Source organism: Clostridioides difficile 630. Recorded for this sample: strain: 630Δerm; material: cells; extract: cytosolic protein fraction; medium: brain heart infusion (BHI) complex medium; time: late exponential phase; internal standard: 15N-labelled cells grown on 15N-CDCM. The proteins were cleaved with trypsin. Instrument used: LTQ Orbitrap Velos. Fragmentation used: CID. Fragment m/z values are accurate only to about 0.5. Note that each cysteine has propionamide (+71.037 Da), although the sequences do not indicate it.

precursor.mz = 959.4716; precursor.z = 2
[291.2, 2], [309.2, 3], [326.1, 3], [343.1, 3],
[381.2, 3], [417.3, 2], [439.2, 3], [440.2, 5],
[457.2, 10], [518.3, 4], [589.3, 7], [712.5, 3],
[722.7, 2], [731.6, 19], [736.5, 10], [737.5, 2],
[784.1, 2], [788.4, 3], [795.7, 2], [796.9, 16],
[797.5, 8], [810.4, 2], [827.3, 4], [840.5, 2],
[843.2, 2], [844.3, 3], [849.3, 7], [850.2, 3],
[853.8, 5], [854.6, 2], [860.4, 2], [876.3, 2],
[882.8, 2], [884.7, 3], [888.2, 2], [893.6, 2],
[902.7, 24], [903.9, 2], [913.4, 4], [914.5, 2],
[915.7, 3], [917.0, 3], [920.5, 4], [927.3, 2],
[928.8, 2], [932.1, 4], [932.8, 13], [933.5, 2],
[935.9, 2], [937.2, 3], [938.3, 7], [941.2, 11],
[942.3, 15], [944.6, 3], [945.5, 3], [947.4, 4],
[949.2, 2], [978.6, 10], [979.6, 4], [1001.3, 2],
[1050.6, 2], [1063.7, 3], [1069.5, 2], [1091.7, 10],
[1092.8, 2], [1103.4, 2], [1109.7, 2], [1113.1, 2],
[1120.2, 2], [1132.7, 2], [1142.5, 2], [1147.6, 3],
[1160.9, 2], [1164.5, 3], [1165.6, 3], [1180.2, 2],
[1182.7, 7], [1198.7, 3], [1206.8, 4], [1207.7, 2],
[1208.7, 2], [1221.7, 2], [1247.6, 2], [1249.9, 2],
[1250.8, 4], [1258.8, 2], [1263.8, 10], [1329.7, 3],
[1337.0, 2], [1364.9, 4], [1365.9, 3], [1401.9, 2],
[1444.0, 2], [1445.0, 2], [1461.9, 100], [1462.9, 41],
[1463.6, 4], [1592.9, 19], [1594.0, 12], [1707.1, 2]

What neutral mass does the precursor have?
Result 1916.929 Da; calc: (m/z − 1.00728) × 2.

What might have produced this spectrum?
NPNMPTGDIEIFATELR, 0.99

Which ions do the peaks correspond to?
417.3 y3 | 518.3 y4 | 589.3 y5 | 736.5 y6 | 978.6 y8 | 1091.7 y9 | 1206.8 y10 | 1263.8 y11 | 1364.9 y12 | 1461.9 y13 | 731.6 y13^2 | 1592.9 y14 | 796.9 y14^2 | 902.7 y16^2 | 457.2 b4 | 712.5 b7 | 827.3 b8 | 1182.7 b11 | 1329.7 b12 | 309.2 b3-NH3 | 439.2 b4-H2O | 440.2 b4-NH3 | 810.4 b8-NH3 | 1165.6 b11-NH3 | 737.5 y6 isotope | 979.6 y8 isotope | 1092.8 y9 isotope | 1207.7 y10 isotope | 1365.9 y12 isotope | 1462.9 y13 isotope | 1594.0 y14 isotope